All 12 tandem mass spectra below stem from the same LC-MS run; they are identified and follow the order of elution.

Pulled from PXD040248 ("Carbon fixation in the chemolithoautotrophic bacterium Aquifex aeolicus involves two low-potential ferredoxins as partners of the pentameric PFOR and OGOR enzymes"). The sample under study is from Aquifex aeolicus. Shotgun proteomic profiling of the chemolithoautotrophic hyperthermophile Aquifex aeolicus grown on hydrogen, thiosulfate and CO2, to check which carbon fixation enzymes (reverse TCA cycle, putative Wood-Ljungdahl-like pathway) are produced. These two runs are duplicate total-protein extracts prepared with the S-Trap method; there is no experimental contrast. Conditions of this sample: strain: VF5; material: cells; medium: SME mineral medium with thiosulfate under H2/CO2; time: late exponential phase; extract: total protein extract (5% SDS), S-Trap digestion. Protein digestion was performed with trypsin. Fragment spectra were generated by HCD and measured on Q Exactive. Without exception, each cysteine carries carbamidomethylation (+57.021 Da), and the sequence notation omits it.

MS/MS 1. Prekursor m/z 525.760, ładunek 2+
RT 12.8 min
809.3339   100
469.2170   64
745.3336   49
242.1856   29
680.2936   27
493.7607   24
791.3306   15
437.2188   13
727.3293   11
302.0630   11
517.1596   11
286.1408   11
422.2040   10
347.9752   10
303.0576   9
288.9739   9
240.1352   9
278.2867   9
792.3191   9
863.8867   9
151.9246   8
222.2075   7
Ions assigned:
422.2040,y3 +M[Oxidation]QK
680.2936,y5 +EE
809.3339,y6 +E
469.2170,y7^2+ +K
242.1856,b2 +LK
745.3336,y6-CH4SO
791.3306,y6-H2O
437.2188,y7-CH4SO^2+
493.7607,precursor-CH4SO^2+
Rank 1: LKEEEM[Oxidation]QK
Chance of being right: 99%
Lower-ranked matches: n/a
Source protein: Chaperone protein ClpB (clpB, O67588)
Order not shown by the fragments: M6-K8

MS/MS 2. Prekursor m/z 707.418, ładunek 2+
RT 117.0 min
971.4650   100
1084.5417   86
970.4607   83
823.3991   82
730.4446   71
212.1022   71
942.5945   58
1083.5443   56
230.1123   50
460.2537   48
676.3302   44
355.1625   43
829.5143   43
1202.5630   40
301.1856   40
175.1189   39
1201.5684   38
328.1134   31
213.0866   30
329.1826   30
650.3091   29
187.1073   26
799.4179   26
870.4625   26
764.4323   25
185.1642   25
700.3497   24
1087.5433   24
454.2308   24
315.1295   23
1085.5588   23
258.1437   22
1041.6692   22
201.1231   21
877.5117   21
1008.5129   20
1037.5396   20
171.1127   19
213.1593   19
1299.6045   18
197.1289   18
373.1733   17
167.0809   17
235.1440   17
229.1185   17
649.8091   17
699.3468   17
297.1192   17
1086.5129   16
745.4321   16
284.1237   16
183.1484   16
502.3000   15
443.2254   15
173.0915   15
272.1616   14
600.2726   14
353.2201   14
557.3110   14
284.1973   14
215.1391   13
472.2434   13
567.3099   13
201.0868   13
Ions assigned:
730.4446,y7
829.5143,y8 +V
942.5945,y9 +L
1041.6692,y10 +V
201.0868,b2 +EA
373.1733,b4 +TA
472.2434,b5 +V
284.1237,b3-H2O
355.1625,b4-H2O
454.2308,b5-H2O
567.3099,b6-H2O
173.0915,a2
Rank 1: EATAVLVGVNTVIK
Chance of being right: 90%
Lower-ranked matches: n/a
Source protein: Riboflavin biosynthesis protein RibD (ribD, O66534)
Order not shown by the fragments: E1-A2, T3-A4, G8-K14
Probably co-isolated: ASAVLFFSEPSTR, charge 2, m/z 706.37; its peaks: y1 175.1189, b3 230.1123, b4 329.1826, y4 460.2537, y6 676.3302, y7 823.3991, y8 970.4607, y9 1083.5443

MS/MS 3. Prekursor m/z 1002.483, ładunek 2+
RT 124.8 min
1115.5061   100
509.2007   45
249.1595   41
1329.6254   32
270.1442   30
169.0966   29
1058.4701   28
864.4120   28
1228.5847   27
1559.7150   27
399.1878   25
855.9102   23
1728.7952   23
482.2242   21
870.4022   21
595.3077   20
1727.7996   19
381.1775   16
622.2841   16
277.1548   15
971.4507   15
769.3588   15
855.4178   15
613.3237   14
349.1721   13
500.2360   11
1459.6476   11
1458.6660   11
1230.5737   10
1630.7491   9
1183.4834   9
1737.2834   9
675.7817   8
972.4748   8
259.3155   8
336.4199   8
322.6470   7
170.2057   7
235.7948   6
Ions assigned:
349.1721,y3 +SDK
509.2007,y4 +C
622.2841,y5 +I
769.3588,y6 +F
870.4022,y7 +T
971.4507,y8 +T
1058.4701,y9 +S
1115.5061,y10 +G
1228.5847,y11 +L
1329.6254,y12 +T
1458.6660,y13 +E
1559.7150,y14 +T
1630.7491,y15 +A
1727.7996,y16 +P
864.4120,y16^2+
277.1548,b2 +YL
855.4178,y16-H2O^2+
855.9102,y16-NH3^2+
249.1595,a2
169.0966,PA internal
270.1442,PAT internal
399.1878,PATE internal
500.2360,PATET internal
1728.7952,y16 isotope
Rank 1: YLPATETLGSTTFICSDK
Chance of being right: 99%
Lower-ranked matches: n/a
Source protein: Cation transporting ATPase (E1-E2 family) (ctrA1, O66938)
Order not shown by the fragments: Y1-L2, S16-K18

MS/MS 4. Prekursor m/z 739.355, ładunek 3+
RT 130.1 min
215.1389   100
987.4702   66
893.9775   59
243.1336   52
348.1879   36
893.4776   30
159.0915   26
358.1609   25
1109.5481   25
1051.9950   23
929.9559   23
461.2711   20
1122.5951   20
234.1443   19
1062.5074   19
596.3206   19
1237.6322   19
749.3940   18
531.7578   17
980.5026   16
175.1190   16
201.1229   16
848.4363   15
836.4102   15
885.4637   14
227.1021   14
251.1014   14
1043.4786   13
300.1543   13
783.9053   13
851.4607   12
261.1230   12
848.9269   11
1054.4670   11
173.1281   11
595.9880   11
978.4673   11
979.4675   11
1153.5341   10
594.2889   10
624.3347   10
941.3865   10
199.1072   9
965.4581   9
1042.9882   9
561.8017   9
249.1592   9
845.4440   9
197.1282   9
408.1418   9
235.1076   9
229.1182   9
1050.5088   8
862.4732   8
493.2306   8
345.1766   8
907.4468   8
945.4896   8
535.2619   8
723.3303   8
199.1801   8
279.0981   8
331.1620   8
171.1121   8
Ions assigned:
234.1443,y2 +SK
348.1879,y3 +N
461.2711,y4 +I
624.3347,y5 +Y
851.4607,y7 +IN
980.5026,y8 +E
1109.5481,y9 +E
1237.6322,y10 +K
783.9053,y13^2+ +ESL
929.9559,y15^2+ +YE
987.4702,y16^2+ +D
1051.9950,y17^2+ +E
243.1336,b2 +LE
358.1609,b3 +D
331.1620,y3-NH3
978.4673,y16-H2O^2+
1042.9882,y17-H2O^2+
1043.4786,y17-NH3^2+
215.1389,a2
173.1281,SL-CO internal
201.1229,SL internal
251.1014,DY-CO internal
279.0981,DY internal
408.1418,EDY internal
Rank 1: LEDYEESLKEEINYINSK
Chance of being right: 99%
Lower-ranked matches: n/a
Source protein: Probable DNA double-strand break repair Rad50 ATPase (rad50, O67124)
Order not shown by the fragments: Y4-E5, E6-L8, I12-N13, S17-K18

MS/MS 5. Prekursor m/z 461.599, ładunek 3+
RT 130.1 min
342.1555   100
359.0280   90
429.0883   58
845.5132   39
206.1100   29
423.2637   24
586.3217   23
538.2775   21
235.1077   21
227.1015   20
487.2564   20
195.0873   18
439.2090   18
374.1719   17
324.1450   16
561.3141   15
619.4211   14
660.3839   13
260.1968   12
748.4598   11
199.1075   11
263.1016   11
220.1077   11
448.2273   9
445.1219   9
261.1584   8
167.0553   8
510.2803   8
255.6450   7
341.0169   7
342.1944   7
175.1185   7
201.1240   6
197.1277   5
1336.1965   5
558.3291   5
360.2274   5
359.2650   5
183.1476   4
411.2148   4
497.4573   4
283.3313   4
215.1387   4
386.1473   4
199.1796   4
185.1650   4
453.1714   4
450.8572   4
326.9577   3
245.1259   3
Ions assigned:
260.1968,y2 +IK
359.2650,y3 +V
619.4211,y5 +FL
748.4598,y6 +E
845.5132,y7 +P
423.2637,y7^2+
195.0873,b2 +HG
342.1555,b3 +F
439.2090,b4 +P
220.1077,b4^2+
538.2775,b5 +V
324.1450,b3-H2O
411.2148,a4
510.2803,a5
360.2274,FLV internal
374.1719,PEF internal
487.2564,PEFL internal
586.3217,PEFLV internal
Rank 1: HGFPVPEFLVIK
Chance of being right: 99%
Lower-ranked matches: n/a
Source protein: N5-carboxyaminoimidazole ribonucleotide synthase (purK, O66608)
Order not shown by the fragments: H1-G2, F8-L9, I11-K12

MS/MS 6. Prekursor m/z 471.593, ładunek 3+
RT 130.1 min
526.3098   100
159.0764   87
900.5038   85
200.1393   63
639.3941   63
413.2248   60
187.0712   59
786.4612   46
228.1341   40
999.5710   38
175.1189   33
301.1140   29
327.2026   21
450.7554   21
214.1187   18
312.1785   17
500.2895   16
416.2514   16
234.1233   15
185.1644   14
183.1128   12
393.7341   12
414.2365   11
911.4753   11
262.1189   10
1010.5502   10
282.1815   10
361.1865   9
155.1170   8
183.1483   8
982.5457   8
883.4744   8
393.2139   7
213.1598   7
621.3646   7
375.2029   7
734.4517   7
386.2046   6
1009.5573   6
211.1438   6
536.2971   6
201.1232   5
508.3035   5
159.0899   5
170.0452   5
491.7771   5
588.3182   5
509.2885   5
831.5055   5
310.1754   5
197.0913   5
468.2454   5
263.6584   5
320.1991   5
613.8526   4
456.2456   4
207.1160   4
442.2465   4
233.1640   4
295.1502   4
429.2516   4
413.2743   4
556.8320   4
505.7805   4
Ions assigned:
175.1189,y1 +R
312.1785,y2 +H
413.2248,y3 +T
207.1160,y3^2+
526.3098,y4 +L
263.6584,y4^2+
639.3941,y5 +L
320.1991,y5^2+
786.4612,y6 +F
393.7341,y6^2+
900.5038,y7 +N
450.7554,y7^2+
999.5710,y8 +V
500.2895,y8^2+
556.8320,y9^2+ +L
613.8526,y10^2+ +N
187.0712,b2 +GE
301.1140,b3 +N
295.1502,y2-NH3
508.3035,y4-H2O
883.4744,y7-NH3
442.2465,y7-NH3^2+
491.7771,y8-NH3^2+
159.0764,a2
185.1644,LV-CO internal
200.1393,NL-CO internal
213.1598,LV internal
214.1187,VN internal
228.1341,NL internal
234.1233,NF-CO internal
262.1189,NF internal
327.2026,NLV internal
361.1865,VNF internal
375.2029,NFL internal
456.2456,ENLV internal
Rank 1: GENLVNFLLTHR
Chance of being right: 99%
Lower-ranked matches: n/a
Source protein: Type 2 topoisomerase subunit B (gyrB, O67137)
Order not shown by the fragments: G1-E2

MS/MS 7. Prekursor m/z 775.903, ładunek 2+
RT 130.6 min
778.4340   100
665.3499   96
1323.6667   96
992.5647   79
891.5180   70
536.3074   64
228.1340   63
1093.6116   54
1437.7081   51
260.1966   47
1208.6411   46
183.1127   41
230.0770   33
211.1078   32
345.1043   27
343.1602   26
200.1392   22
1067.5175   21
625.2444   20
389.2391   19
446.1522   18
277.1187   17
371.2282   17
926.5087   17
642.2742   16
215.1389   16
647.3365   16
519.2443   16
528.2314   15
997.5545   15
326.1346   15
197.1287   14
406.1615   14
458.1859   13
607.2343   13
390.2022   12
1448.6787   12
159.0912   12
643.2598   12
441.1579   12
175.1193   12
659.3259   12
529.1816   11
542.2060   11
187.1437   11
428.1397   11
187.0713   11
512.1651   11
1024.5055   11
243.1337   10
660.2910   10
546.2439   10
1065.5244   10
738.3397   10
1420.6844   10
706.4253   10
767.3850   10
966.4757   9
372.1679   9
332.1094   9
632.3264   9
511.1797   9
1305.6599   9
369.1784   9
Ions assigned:
260.1966,y2 +LK
389.2391,y3 +E
536.3074,y4 +F
665.3499,y5 +E
778.4340,y6 +I
891.5180,y7 +L
992.5647,y8 +T
1093.6116,y9 +T
1208.6411,y10 +D
1323.6667,y11 +D
1437.7081,y12 +N
228.1340,b2 +IN
343.1602,b3 +D
458.1859,b4 +D
371.2282,y3-H2O
647.3365,y5-H2O
1305.6599,y11-H2O
1420.6844,y12-NH3
211.1078,b2-NH3
326.1346,b3-NH3
441.1579,b4-NH3
542.2060,b5-NH3
642.2742,b6-H2O
643.2598,b6-NH3
200.1392,a2
767.3850,precursor-NH3^2+
187.1437,TL-CO internal
197.1287,TL-H2O internal
215.1389,TL internal
230.0770,ND internal
243.1337,IE internal
277.1187,EF internal
332.1094,DDT internal
345.1043,NDD internal
390.2022,IEF internal
406.1615,EFE internal
446.1522,NDDT internal
519.2443,IEFE internal
Rank 1: INDDTTLIEFELK
Chance of being right: 99%
Lower-ranked matches: n/a
Source protein: Uncharacterized protein aq_377 (aq_377, O66699)
Order not shown by the fragments: L12-K13

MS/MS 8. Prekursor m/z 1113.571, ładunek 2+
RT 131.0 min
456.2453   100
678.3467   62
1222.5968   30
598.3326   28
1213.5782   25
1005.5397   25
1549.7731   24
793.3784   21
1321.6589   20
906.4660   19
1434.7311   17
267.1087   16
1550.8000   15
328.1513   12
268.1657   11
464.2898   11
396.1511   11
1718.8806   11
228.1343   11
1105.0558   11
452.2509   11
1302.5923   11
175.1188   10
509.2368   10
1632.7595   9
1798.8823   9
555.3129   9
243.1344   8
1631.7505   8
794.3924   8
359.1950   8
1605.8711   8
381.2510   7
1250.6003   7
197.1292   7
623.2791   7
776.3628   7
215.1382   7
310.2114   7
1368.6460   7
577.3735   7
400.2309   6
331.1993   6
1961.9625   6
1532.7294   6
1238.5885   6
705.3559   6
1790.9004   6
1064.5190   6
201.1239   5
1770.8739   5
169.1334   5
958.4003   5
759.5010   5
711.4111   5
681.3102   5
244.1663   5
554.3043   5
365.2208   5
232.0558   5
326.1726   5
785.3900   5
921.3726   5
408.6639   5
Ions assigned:
359.1950,y3 +PDK
456.2453,y4 +P
555.3129,y5 +V
623.2791,y11^2+
1302.5923,y12 +G
1631.7505,y15 +SLE
268.1657,b3 +APV
381.2510,b4 +L
1770.8739,b17
1238.5885,y12-CH4SO
464.2898,b5-H2O
577.3735,b6-H2O
1105.0558,precursor-NH3^2+
310.2114,PVL internal
326.1726,EVP internal
1632.7595,y15 isotope
Rank 1: APVLTLSLEGGM[Oxidation]DIEEVPPDK
Chance of being right: 90%
Lower-ranked matches: n/a
Source protein: Succinyl-CoA ligase beta subunit (sucC1, O67330)
Order not shown by the fragments: A1-V3, T5-L6, S7-E9, G11-E16, P19-K21

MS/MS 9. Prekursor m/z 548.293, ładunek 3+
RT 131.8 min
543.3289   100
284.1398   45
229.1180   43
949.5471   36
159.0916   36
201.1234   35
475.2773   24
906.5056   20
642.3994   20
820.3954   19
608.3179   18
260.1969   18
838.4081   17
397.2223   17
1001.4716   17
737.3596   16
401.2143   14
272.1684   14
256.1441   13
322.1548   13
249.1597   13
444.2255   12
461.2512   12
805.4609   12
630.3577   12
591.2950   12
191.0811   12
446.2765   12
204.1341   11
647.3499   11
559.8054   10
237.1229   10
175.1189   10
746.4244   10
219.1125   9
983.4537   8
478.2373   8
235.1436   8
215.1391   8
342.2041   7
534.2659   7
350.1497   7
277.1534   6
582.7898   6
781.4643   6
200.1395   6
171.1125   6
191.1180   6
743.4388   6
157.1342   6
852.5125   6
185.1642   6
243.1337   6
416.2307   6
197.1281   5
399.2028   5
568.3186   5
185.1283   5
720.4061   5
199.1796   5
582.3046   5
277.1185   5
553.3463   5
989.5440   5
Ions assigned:
260.1969,y2 +IK
446.2765,y3 +W
543.3289,y4 +P
272.1684,y4^2+
642.3994,y5 +V
805.4609,y6 +Y
906.5056,y7 +T
461.2512,b4
608.3179,b5 +F
737.3596,b6 +E
838.4081,b7 +T
1001.4716,b8 +Y
444.2255,b4-NH3
591.2950,b5-NH3
820.3954,b7-H2O
983.4537,b8-H2O
197.1281,VP internal
256.1441,PW-CO internal
277.1185,FE internal
284.1398,PW internal
397.2223,PWI internal
159.0916,Imm-W
Rank 1: KGFQFETYVPWIK
Chance of being right: 99%
Lower-ranked matches: n/a
Source protein: NADH dehydrogenase I chain M (nuoM1, O67341)
Order not shown by the fragments: K1-Q4, I12-K13

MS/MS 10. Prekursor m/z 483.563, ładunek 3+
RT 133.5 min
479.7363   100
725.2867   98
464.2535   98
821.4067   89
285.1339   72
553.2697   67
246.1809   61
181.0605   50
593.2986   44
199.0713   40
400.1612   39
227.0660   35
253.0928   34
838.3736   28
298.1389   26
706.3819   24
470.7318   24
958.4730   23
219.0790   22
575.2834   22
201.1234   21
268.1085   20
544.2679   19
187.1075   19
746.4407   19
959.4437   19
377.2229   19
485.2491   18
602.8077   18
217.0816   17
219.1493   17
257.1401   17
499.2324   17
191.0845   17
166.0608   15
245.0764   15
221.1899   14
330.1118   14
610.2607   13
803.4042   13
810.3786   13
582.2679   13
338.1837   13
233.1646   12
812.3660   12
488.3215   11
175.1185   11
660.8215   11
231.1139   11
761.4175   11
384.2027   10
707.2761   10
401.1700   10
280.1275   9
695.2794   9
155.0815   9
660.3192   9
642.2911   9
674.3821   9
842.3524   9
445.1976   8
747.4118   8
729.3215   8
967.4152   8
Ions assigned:
246.1809,y2 +VK
377.2229,y3 +M
464.2535,y4 +S
593.2986,y5 +E
706.3819,y6 +L
821.4067,y7 +D
958.4730,y8 +H
479.7363,y8^2+
553.2697,y9^2+ +F
602.8077,y10^2+ +V
660.3192,y11^2+ +D
245.0764,b2 +ED
575.2834,y5-H2O
803.4042,y7-H2O
470.7318,y8-H2O^2+
544.2679,y9-H2O^2+
227.0660,b2-H2O
610.2607,b5-H2O
725.2867,b6-H2O
838.3736,b7-H2O
967.4152,b8-H2O
217.0816,a2
191.0845,SM-CO internal
219.0790,SM internal
231.1139,MV internal
253.0928,HD internal
257.1401,FH-CO internal
285.1339,FH internal
384.2027,VFH internal
400.1612,FHD internal
499.2324,DVFH internal
660.8215,y11^2+ isotope
Rank 1: EDVFHDLESMVK
Chance of being right: 99%
Lower-ranked matches: n/a
Source protein: NADH-quinone oxidoreductase subunit C/D 2 (nuoC2, O67335)
Order not shown by the fragments: V11-K12

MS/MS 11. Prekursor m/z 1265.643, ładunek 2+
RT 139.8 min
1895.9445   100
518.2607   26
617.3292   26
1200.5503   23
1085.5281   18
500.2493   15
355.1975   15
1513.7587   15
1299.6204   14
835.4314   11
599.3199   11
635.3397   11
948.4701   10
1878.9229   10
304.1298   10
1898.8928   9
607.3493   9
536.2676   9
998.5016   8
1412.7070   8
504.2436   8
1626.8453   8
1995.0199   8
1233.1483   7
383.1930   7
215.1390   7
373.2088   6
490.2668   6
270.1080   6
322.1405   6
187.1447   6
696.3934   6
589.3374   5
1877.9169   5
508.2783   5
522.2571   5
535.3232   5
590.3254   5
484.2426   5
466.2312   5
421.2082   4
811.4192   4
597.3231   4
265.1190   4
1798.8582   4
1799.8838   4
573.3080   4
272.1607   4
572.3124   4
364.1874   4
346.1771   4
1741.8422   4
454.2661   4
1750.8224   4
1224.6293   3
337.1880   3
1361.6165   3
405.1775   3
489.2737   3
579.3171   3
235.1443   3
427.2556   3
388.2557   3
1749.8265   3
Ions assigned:
388.2557,y3 +QLK
535.3232,y4 +F
835.4314,y7 +GNE
998.5016,y8 +Y
1085.5281,y9 +S
1200.5503,y10 +D
1299.6204,y11 +V
1412.7070,y12 +L
1513.7587,y13 +T
1626.8453,y14 +I
1741.8422,y15 +D
1895.9445,y17 +PG
948.4701,y17^2+
1995.0199,y18 +V
215.1390,b2 +TL
272.1607,b3 +G
373.2088,b4 +T
536.2676,b5 +Y
635.3397,b6 +V
1877.9169,y17-H2O
1878.9229,y17-NH3
355.1975,b4-H2O
518.2607,b5-H2O
617.3292,b6-H2O
187.1447,a2
508.2783,a5
607.3493,a6
265.1190,TY internal
270.1080,PGD internal
304.1298,GTY-H2O internal
322.1405,GTY internal
346.1771,TYV-H2O internal
364.1874,TYV internal
383.1930,PGDI internal
405.1775,EFQ internal
421.2082,GTYV internal
484.2426,PGDIT internal
597.3231,PGDITL internal
Rank 1: TLGTYVPGDITLVDSYGNEFQLK
Chance of being right: 99%
Lower-ranked matches: n/a
Source protein: SCO family protein (aq_2194, O67938)
Order not shown by the fragments: T1-L2, P7-G8, G17-E19, Q21-K23

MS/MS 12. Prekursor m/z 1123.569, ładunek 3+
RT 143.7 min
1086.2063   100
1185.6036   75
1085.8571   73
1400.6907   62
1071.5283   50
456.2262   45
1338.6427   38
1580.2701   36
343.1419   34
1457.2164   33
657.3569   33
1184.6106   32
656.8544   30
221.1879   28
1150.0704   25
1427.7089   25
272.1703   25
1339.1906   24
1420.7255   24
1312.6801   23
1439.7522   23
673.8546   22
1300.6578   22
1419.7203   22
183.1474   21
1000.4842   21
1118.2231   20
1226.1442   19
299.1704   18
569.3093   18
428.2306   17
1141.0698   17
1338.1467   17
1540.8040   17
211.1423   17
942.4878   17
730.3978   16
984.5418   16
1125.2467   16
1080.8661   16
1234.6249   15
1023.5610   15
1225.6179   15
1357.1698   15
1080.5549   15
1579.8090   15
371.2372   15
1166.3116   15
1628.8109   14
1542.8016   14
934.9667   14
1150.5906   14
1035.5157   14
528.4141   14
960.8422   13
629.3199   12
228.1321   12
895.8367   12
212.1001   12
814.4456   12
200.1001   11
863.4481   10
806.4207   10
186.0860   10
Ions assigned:
272.1703,y2 +PR
371.2372,y3 +V
629.3199,y5 +EE
942.4878,y8 +EAL
1184.6106,y10 +IE
656.8544,y11^2+ +K
1427.7089,y12 +D
1540.8040,y13 +L
806.4207,y14^2+ +A
863.4481,y15^2+ +N
1234.6249,y22^2+
1357.1698,y24^2+ +NM
1400.6907,y25^2+ +S
1457.2164,y26^2+ +I
211.1423,b2 +IP
456.2262,b5 +GGM
569.3093,b6 +I
1000.4842,b10
1071.5283,b11 +A
1312.6801,b13 +QL
1225.6179,y22-H2O^2+
1141.0698,b22-NH3^2+
183.1474,a2
428.2306,a5
212.1001,PGG internal
299.1704,VAQ internal
343.1419,PGGM internal
657.3569,y11^2+ isotope
Rank 1: IPGGMISNMVAQLMEANALDKIEEALEEVPR
Chance of being right: 99%
Lower-ranked matches: n/a
Source protein: Pyruvate carboxylase c-terminal domain (pycA, O67484)
Order not shown by the fragments: I1-P2, G3-M5, N8-M9, Q12-L13, M14-A16, I22-E23, E24-L26, P30-R31